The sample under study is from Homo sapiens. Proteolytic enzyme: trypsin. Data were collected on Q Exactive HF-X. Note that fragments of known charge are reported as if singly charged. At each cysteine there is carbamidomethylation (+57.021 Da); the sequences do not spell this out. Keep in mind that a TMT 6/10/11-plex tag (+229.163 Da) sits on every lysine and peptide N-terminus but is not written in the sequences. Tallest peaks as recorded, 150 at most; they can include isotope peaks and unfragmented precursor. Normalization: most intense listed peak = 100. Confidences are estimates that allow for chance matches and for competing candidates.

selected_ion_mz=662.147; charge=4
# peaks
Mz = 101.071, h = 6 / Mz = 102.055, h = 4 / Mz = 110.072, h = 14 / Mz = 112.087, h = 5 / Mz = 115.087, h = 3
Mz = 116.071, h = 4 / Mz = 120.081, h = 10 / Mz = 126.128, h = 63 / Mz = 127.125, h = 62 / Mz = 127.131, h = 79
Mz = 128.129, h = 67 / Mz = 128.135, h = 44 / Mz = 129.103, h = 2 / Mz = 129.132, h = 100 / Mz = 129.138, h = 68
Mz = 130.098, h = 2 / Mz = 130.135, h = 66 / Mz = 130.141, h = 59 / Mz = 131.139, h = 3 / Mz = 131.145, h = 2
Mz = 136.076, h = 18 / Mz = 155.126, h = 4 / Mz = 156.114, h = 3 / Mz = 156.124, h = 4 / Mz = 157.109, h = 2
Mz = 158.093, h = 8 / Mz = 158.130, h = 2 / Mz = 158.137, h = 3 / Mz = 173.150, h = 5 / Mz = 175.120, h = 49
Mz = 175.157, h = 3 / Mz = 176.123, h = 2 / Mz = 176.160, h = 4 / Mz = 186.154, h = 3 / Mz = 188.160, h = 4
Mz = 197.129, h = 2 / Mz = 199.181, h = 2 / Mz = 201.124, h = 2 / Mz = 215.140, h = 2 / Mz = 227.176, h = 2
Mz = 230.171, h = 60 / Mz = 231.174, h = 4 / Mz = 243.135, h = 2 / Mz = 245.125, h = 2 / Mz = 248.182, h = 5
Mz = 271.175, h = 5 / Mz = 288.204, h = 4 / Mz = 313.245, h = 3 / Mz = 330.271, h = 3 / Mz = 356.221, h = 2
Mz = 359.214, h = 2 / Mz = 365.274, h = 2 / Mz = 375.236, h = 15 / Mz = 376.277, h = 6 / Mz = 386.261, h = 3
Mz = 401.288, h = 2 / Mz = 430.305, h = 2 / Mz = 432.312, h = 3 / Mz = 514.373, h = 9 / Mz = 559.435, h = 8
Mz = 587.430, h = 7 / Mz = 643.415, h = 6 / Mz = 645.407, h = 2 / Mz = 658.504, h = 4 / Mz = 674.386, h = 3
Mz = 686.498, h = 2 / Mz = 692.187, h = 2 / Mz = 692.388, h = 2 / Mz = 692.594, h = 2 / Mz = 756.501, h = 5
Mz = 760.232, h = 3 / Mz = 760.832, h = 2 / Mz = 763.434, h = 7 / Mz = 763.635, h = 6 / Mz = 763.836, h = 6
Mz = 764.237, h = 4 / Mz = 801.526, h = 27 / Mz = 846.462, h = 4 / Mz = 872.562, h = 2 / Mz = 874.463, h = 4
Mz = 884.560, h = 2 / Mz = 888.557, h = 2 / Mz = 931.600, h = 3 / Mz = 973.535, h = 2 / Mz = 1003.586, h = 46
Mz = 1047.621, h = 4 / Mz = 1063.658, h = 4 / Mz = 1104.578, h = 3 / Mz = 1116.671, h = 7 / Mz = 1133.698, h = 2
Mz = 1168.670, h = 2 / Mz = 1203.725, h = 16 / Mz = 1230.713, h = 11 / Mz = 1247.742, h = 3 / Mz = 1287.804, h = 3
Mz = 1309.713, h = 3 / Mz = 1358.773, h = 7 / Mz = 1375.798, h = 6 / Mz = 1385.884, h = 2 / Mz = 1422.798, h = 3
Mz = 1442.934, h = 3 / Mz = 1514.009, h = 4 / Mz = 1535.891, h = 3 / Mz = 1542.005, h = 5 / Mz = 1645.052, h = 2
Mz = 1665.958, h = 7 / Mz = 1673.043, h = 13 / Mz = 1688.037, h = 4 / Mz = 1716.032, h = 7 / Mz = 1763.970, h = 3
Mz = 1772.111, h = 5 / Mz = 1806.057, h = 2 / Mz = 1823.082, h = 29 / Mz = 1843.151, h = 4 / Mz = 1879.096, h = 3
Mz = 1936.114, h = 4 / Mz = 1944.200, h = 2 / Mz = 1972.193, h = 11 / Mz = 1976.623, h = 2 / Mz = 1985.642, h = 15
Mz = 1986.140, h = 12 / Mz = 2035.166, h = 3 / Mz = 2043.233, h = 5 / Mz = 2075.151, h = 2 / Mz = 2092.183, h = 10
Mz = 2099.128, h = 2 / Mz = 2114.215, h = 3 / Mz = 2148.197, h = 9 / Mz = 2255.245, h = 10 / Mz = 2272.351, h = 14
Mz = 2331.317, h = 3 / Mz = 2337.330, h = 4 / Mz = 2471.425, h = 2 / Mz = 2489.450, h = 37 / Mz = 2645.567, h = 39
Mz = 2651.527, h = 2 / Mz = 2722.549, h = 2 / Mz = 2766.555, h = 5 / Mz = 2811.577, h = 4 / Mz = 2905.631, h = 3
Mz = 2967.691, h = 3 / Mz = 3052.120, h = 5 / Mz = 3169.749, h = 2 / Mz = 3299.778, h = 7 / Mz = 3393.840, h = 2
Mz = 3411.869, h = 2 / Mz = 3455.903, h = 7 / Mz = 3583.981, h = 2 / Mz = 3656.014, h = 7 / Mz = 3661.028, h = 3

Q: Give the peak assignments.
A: 175.120 y1 | 375.236 y3 | 674.386 y6 | 874.463 y8 | 973.535 y9 | 1104.578 y10 | 359.214 b1 | 872.562 b4 | 1442.934 b7 | 1542.005 b8 | 1673.043 b9 | 1772.111 b10 | 1843.151 b11 | 1972.193 b12 | 2043.233 b13 | 157.109 y1-H2O | 158.093 y1-NH3 | 245.125 y2-NH3 | 1514.009 a8 | 1645.052 a9 | 1944.200 a12 | 2645.567 precursor | 102.055 immonium E | 112.087 immonium R-NH3 | 230.171 whole tag | 126.128 reporter ion | 127.125 reporter ion | 127.131 reporter ion | 128.129 reporter ion | 128.135 reporter ion | 129.132 reporter ion | 129.138 reporter ion | 130.135 reporter ion | 130.141 reporter ion | 131.139 reporter ion | 131.145 reporter ion | 176.123 y1 isotope | 231.174 whole tag isotope

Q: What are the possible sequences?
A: EGVKVNKVMVAEALDISR (high, 98%)

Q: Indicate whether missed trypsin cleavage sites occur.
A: The number of missed sites is 2: after K4 and K7.

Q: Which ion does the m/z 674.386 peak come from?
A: The annotation at m/z 674.386 is y6, which stands for the last 6 residues (ALDISR), charge 1+.

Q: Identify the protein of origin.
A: Succinate--CoA ligase [GDP-forming] subunit beta, mitochondrial (SUCLG2, Q96I99), residues 133 to 150.